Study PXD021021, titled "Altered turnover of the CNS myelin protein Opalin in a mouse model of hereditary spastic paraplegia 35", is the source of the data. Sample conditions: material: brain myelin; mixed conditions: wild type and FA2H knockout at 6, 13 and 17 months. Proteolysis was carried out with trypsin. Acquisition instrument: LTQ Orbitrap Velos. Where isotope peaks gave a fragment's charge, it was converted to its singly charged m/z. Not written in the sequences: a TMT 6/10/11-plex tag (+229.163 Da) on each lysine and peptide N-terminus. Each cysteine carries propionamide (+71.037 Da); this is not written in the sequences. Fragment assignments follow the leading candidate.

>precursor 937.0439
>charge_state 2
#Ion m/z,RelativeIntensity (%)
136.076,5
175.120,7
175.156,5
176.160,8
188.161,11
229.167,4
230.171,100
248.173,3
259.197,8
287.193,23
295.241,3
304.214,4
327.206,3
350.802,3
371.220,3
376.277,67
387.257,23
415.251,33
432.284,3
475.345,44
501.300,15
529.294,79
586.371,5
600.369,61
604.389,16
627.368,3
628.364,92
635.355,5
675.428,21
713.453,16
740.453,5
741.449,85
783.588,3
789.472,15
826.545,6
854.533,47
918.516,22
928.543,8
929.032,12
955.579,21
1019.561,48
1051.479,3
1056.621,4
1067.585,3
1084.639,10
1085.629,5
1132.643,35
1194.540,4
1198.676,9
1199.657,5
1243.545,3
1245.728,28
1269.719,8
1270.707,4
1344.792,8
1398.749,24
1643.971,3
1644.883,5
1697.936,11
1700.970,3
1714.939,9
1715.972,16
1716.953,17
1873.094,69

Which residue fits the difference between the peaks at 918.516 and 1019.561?
The interval measures 101.045 and matches threonine (T), residue mass 101.048.

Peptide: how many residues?
13 residues in total.

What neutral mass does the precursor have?
Computed: 1872.073 Da. Method: (m/z − 1.00728) × 2.

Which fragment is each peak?
y1	376.277
y2	475.345
y3	604.389
y4	675.428
y5	789.472
y6	918.516
y7	1019.561
y8	1132.643
y9	1245.728
y10	1344.792
b1	287.193
b2	415.251
b3	529.294
b4	628.364
b5	741.449
b6	854.533
b7	955.579
b9	1198.676
b11	1398.749
a1	259.197
a2	387.257
a3	501.300
a4	600.369
a5	713.453
prec-NH3 2+	928.543
prec	1873.094
NVL internal	327.206
tag ion	230.171

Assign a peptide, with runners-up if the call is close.
GQNVLLTENAEVK, probability 99%

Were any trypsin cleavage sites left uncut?
No.

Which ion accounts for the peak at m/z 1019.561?
mz=1019.561; ion=y7; description=the last 7 residues (TENAEVK), charge 1+